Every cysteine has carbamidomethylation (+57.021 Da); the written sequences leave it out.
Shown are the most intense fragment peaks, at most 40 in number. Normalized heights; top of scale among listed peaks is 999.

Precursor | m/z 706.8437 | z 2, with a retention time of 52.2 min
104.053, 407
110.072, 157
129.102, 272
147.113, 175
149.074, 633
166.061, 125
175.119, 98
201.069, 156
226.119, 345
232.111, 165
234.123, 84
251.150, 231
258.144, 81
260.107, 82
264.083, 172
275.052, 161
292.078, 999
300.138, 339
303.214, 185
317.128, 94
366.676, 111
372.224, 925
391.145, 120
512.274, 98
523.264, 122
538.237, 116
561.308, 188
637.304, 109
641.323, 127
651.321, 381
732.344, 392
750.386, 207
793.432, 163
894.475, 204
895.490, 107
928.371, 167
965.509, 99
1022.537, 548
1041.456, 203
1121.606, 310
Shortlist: {"MCVGATGHNIPQK": 0.99}
Formula: C58H97N19O18S2 | Calculated mass: 1411.6700 Da | Mass error: +2.0 ppm | Explained intensity: 62% | Observed mass: 1411.673 Da | Residues whose order the peaks leave open: G7-N9, P11-Q12
Labelled peaks: 147.11 (y1), 372.22 (y3), 793.43 (y7), 894.48 (y8), 965.51 (y9), 1022.54 (y10), 1121.61 (y11), 561.31 (y11++), 641.32 (y12++), 292.08 (b2), 391.15 (b3), 928.37 (b9), 1041.46 (b10), 129.10 (y1-H2O), 258.14 (y2-NH3), 264.08 (a2), 226.12 (internal-PQ), 232.11 (internal-CV-CO), 260.11 (internal-CV), 317.13 (internal-CVG), 104.05 (Imm-M), 110.07 (Imm-H)

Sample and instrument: Sample: Homo sapiens. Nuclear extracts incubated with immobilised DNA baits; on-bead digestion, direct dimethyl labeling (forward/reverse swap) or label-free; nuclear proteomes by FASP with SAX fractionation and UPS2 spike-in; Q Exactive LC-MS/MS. The sample: material: peripheral blood mononuclear cell nuclear extract; treatment: none (nuclear proteome); extract: nuclear extract, FASP digest; method: label-free, SAX fractionation; fraction: SAX pH 11. Fragmentation type: HCD.